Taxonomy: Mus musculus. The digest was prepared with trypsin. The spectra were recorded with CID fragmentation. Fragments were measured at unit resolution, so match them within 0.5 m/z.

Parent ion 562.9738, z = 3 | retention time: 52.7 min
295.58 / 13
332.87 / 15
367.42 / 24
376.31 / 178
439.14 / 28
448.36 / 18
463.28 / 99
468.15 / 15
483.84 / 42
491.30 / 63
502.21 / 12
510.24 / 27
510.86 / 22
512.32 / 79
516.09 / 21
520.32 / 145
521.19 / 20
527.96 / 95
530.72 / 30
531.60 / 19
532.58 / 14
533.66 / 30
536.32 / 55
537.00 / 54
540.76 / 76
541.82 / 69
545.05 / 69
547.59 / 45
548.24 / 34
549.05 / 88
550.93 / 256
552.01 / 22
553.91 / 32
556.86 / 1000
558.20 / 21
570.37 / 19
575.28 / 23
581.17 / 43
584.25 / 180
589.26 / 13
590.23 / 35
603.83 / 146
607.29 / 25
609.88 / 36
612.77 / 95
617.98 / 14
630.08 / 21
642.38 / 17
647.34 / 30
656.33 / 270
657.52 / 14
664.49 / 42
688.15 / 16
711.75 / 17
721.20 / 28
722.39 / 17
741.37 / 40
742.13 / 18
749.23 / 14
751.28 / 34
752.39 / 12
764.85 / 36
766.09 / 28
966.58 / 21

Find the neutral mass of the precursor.
1685.900 Da, where the mass equals 3 times (m/z − 1.00728).

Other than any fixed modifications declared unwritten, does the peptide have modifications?
Yes (a TMT 6/10/11-plex tag on the N-terminus and a TMT 6/10/11-plex tag on K14).

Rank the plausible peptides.
[+229.1629]-SYSLASGAGGSGSK[+229.1629]
Confidence: confident

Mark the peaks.
y1 +K[+229.1629] = 376.31; y2 +S = 463.28; y3 +G = 520.32; y4 +S = 607.29; y5 +G = 664.49; b5 = 751.28; b8 +SGA = 966.58; b8(2+) = 483.84; b9(2+) +G = 512.32; b11(2+) +GS = 584.25; b12(2+) +G = 612.77; b13(2+) +S = 656.33; b12-H2O(2+) = 603.83; precursor-H2O(3+) = 556.86; y3 iso1 = 521.19; b5 iso1 = 752.39

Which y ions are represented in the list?
y1, y2, y3, y4 and y5.

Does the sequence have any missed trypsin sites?
No.

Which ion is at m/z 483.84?
The identity of the m/z 483.84 peak is b8(2+): the first 8 residues (SYSLASGA), charge 2+.